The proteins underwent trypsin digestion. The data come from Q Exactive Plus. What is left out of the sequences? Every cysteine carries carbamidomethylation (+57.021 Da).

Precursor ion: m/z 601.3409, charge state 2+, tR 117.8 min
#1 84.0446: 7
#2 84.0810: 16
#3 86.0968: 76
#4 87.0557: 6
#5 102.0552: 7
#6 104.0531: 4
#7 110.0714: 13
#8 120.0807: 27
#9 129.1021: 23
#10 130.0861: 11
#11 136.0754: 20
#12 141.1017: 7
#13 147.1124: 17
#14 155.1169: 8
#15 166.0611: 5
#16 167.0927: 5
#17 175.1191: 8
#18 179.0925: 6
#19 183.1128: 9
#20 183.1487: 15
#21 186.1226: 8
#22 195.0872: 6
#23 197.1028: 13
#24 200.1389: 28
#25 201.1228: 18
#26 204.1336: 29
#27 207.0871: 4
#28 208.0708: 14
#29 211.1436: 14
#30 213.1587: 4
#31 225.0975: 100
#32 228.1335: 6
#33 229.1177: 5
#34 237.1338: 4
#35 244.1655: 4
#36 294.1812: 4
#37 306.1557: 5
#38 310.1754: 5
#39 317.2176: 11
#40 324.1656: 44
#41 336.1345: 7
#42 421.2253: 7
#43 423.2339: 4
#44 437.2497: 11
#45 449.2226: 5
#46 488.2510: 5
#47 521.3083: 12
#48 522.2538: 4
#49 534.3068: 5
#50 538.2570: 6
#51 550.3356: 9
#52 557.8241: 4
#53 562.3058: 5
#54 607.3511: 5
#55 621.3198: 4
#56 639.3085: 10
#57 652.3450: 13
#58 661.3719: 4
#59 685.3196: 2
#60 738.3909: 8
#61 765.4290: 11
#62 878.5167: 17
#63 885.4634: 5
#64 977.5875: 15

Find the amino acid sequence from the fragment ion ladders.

Converting the precursor at m/z 601.3409 (2+) to neutral mass gives 1200.667 Da.

Stepping through the y ions from the C-terminus, beginning from water plus a proton (19.018):
y1 147.1124: +128.0946 = K
y2 204.1336: +57.0212 = G
y3 317.2176: +113.0840 = L/I
y5 521.3083: +204.0907 = maybe F + G; order not shown
y6 652.3450: +131.0367 = M
y7 765.4290: +113.0840 = L/I
y8 878.5167: +113.0877 = L/I
y9 977.5875: +99.0708 = V
From the last y ion to the whole peptide (MH+): 224.09 = maybe H + S; order not shown

b series | from N-terminus | start H+ (1.007):
b2 225.0975: +224.0902 = maybe H + S; order not shown
b3 324.1656: +99.0681 = V
b4 437.2497: +113.0841 = L/I
b5 550.3356: +113.0859 = L/I
b7 738.3909: +188.0553 = maybe G + M; order not shown
b8 885.4634: +147.0725 = F
Interval from the last b ion to the full peptide (MH+ less H2O): 298.20 = a gap, not read here

Joining the ladders at b 738.3909 and y 521.3083: 57.02 = G

So far the sequence reads [224.0902]VLLMGFLGK, with masses in place of the unread parts. Each L may be isoleucine.

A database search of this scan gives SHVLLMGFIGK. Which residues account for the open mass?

224.0902: SH, 224.091 by calculation
Whole peptide: calculated 1200.669 Da, measured 1200.667.

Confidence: 0.99
Peaks accounted for: 147.1124 y1 +K | 204.1336 y2 +G | 317.2176 y3 +I | 521.3083 y5 +GF | 652.3450 y6 +M | 765.4290 y7 +L | 878.5167 y8 +L | 977.5875 y9 +V | 557.8241 y10++ +H | 225.0975 b2 +SH | 324.1656 b3 +V | 437.2497 b4 +L | 550.3356 b5 +L | 738.3909 b7 +MG | 885.4634 b8 +F | 129.1021 y1-H2O | 130.0861 y1-NH3 | 186.1226 y2-H2O | 207.0871 b2-H2O | 306.1557 b3-H2O | 197.1028 a2 | 213.1587 internal VL | 237.1338 internal HV | 336.1345 internal MGF | 449.2226 internal LMGF | 84.0810 imm K-NH3 | 86.0968 imm L/I | 104.0531 imm M | 110.0714 imm H | 120.0807 imm F